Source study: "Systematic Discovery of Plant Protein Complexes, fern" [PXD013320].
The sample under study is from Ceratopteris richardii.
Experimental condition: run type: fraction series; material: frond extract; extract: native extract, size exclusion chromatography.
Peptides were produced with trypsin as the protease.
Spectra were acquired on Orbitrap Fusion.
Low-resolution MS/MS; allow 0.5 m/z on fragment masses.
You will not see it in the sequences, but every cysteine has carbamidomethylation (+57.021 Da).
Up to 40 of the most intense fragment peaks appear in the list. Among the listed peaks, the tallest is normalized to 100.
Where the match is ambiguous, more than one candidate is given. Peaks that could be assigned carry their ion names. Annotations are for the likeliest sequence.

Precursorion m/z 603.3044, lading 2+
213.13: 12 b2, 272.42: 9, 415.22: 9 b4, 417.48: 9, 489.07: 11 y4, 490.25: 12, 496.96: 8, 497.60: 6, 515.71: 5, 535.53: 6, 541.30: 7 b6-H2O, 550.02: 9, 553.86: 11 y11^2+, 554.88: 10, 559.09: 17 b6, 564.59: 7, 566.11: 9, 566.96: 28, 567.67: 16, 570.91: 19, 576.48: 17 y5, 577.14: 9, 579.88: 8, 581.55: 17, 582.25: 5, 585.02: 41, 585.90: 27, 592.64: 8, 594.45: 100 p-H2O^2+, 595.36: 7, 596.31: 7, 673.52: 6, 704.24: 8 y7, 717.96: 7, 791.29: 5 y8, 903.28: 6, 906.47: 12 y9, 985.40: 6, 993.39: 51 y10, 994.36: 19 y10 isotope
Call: VLSDSGASLNDK, probability 99%
Formula: C49H84N14O21 | Precursor error: +0.6 ppm | Explained intensity: 48% | Bonds covered: 8 of 11 | From protein: phosphoribosylformylglycinamidine cyclo-ligase (KP509_10G015700, A0A8T2TV58) | Residues: 232-243 | Precursor neutral mass: 1204.594 Da | Residues the ladder does not order: L9-K12